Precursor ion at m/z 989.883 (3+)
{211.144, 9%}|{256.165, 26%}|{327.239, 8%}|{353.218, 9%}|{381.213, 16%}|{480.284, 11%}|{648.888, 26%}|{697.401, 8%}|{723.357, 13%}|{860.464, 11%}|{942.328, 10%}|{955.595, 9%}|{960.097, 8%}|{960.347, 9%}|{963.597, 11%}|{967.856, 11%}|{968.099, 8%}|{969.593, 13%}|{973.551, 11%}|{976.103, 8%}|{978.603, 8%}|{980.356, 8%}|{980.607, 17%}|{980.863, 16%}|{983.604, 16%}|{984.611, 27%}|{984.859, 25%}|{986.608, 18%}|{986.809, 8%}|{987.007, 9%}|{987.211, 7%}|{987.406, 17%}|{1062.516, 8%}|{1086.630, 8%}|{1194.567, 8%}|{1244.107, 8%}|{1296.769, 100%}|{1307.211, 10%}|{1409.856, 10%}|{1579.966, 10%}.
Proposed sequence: IAAVDGQGNFLSSQGLIPILIYHLATQK
Confidence: high, 90%
Calculated mass: 2966.6229 Da
Share of listed intensity explained: 38%
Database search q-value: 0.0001
From protein: Slr1334 protein (slr1334, P74027)
Species: Synechocystis sp.
Neutral mass: 2966.627 Da
Order not shown by the fragments: I1-A3, D5-Q14, G15-L16, P18-I19, H23-K28
Peak assignments: y11 at 1296.769 | y11++ at 648.888 | b3 at 256.165 | y8 at 973.551 | y7 at 860.464 | y24++ at 1307.211 | y14 at 1579.966 | y12 at 1409.856 | y9 at 1086.630 | y6 at 697.401

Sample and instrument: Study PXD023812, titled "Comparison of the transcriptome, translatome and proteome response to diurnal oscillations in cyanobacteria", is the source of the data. The sample was taken from Synechocystis sp. PCC 6803 substr. GT-I. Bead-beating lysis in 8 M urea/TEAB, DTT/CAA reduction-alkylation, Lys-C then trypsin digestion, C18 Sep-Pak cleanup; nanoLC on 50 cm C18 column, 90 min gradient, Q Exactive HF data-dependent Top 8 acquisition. Conditions of this sample: strain: PCC 6803 substrain GT-I; material: cells; medium: BG-11; setting: turbidostat photobioreactor, artificial day-night light regime, 7% CO2. The sample was digested using trypsin. Acquired on Q Exactive HF with HCD.